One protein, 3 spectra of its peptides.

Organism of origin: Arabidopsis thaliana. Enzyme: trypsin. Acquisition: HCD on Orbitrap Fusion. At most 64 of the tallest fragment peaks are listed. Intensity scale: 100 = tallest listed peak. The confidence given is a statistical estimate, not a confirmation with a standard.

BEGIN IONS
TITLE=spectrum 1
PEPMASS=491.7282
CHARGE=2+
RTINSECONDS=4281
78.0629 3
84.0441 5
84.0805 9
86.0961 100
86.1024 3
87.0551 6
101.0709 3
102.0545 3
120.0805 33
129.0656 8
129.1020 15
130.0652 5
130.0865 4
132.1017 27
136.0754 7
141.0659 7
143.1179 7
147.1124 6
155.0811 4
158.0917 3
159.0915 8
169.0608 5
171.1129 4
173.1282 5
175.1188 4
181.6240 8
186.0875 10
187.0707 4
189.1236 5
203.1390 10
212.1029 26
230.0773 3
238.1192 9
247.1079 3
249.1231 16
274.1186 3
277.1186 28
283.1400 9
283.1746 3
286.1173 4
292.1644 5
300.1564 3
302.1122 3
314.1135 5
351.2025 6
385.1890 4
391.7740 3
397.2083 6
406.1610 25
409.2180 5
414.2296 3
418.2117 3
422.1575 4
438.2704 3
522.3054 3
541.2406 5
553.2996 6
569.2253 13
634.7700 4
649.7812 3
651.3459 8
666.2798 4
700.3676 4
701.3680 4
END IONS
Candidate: FEEYPNAL (98%)
Peaks accounted for:
84.0441: E-H2O immonium
86.0961: L/I immonium
87.0551: N immonium
102.0545: E immonium
120.0805: F immonium
132.1017: y1
136.0754: Y immonium
158.0917: NA-CO internal
186.0875: NA internal
203.1390: y2
212.1029: PN internal
249.1231: a2
277.1186: b2
283.1400: PNA internal
300.1564: y3-NH3
397.2083: y4-NH3
406.1610: b3
414.2296: y4
422.1575: EEY internal
569.2253: b4
666.2798: b5

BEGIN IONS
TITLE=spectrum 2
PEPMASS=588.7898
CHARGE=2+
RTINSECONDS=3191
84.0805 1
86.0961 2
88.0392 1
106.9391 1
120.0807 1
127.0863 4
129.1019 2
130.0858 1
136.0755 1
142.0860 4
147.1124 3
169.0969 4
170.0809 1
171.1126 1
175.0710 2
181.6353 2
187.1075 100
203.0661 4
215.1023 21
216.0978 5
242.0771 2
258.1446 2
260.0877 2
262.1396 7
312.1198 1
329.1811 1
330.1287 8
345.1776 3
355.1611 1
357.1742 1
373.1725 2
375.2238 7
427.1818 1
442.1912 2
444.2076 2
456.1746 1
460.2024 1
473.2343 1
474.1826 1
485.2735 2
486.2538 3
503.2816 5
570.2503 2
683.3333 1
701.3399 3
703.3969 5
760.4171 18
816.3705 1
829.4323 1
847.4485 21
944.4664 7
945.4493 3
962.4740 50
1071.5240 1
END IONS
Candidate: DVDSGLSQLDK (99%)
Peaks accounted for:
84.0805: K-NH3 immonium
86.0961: L/I immonium
88.0392: a1
129.1019: y1-H2O
130.0858: y1-NH3
147.1124: y1
171.1126: GL internal
175.0710: DS-CO internal
187.1075: a2
203.0661: DS internal
215.1023: b2
216.0978: SQ internal
242.0771: DSG-H2O internal
258.1446: SGL internal
260.0877: DSG internal
262.1396: y2
312.1198: b3-H2O
329.1811: LSQ internal
330.1287: b3
345.1776: SGLS internal
357.1742: QLD internal
373.1725: DSGL internal
375.2238: y3
444.2076: SQLD internal
456.1746: b5-H2O
474.1826: b5
485.2735: y4-H2O
486.2538: y4-NH3
503.2816: y4
703.3969: y6
760.4171: y7
829.4323: y8-H2O
847.4485: y8
944.4664: y9-H2O
945.4493: y9-NH3
962.4740: y9

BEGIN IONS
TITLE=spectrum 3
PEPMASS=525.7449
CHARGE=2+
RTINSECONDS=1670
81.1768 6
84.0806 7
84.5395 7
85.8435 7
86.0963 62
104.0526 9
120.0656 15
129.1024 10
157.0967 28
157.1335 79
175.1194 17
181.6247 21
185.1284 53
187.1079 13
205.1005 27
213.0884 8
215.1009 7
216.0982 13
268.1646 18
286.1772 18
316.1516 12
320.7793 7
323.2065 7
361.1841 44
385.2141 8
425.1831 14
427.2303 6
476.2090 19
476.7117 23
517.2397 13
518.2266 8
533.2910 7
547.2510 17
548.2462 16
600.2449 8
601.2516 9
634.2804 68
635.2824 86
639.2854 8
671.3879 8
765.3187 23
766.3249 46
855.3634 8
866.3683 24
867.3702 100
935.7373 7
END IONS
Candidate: ALTMSADGER (99%)
Peaks accounted for:
86.0963: L/I immonium
104.0526: M immonium
157.1335: a2
175.1194: y1
185.1284: b2
268.1646: b3-H2O
286.1772: b3
361.1841: y3
476.2090: y4
517.2397: precursor-NH3++
547.2510: y5
634.2804: y6
765.3187: y7
866.3683: y8

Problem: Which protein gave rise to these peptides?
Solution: 26S proteasome non-ATPase regulatory subunit 2 homolog A (RPN1A, Q9SIV2).

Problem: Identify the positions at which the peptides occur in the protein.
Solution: ALTMSADGER (124-133), FEEYPNAL (254-261), DVDSGLSQLDK (426-436).

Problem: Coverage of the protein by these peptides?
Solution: 29 of 891 amino acid residues (3%).